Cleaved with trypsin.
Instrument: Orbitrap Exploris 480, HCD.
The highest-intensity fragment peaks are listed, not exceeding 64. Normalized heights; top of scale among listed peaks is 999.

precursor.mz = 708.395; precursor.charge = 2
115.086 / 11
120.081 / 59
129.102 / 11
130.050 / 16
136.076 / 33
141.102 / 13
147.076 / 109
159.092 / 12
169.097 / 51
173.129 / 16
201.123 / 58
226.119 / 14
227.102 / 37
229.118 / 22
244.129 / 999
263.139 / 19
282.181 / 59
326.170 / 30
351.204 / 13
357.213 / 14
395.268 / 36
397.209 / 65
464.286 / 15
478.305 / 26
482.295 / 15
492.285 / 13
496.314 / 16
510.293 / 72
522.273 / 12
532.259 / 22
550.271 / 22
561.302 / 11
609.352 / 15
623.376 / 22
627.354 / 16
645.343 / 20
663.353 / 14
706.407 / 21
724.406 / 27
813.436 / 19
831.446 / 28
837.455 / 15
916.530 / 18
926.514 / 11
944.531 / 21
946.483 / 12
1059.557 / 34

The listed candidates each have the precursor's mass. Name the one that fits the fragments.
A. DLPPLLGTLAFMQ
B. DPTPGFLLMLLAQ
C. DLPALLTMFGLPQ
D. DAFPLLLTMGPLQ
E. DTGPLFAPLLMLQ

C fits best.

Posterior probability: 0.90
Peak labels: 244.129 y2 | 147.076 y1 | 510.293 b5 | 397.209 b4 | 282.181 int. LPA | 120.081 immonium F | 201.123 a2 | 169.097 int. PA | 227.102 y2-NH3 | 395.268 int. LPAL | 1059.557 b10 | 326.170 b3 | 623.376 b6 | 229.118 b2 | 706.407 b7-H2O | 627.354 int. PALLTM | 130.050 y1-NH3 | 496.314 int. PALLT | 837.455 b8-H2O | 482.295 a5 | 357.213 y3 | 226.119 y2-H2O | 141.102 int. PA-CO | 492.285 b5-H2O | 561.302 y5